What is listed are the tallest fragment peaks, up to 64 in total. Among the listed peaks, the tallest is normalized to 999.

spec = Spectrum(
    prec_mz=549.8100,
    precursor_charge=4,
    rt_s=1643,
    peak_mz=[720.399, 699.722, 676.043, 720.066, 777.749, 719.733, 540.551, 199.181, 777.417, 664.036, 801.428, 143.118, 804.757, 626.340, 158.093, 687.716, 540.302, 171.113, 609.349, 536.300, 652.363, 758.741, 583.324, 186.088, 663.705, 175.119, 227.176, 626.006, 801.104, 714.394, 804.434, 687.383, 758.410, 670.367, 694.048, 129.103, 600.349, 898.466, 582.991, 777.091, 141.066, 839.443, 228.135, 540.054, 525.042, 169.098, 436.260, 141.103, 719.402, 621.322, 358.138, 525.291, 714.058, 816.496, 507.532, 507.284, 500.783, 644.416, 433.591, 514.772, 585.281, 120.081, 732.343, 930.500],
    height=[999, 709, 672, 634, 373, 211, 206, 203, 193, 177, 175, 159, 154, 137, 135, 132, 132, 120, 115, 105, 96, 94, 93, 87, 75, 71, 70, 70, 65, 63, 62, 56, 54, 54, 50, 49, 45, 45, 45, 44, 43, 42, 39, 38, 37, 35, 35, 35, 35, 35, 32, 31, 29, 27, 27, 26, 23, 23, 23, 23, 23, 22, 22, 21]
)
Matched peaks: y1+ (175.12), y7++ (436.26), y8++ (500.78), y9++ (536.30), y10++ (600.35), y11+++ (433.59), y15+++ (609.35), y16+++ (652.36), y17+++ (676.04), y17++++ (507.28), y18+++ (699.72), y18++++ (525.04), b2+ (171.11), b8+ (898.47), y1-NH3+ (158.09), a2+ (143.12), y17++++ M+1 (507.53), y18++++ M+1 (525.29)
Sequence: VAAEIREEVKAEVAQLRER (99%)
Calculated mass: 2195.2022 Da
Precursor mass error: +3.9 ppm
Matched intensity: 32%
Bond coverage: 10 of 18
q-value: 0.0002
From protein: Bifunctional protein FolD (folD, A0A1M6I5N1)
Position in protein: 11-29

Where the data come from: Organism(s): Desulfofundulus sp. TPOSR. Sample details: strain: TPOSR (DSM 110707); genome: GCF_011393055.1; material: cells; treatment: lactate (20 mM) as electron donor; time: mid-exponential phase. Proteins were digested with trypsin. Spectra from Orbitrap Exploris 480, fragmentation method HCD.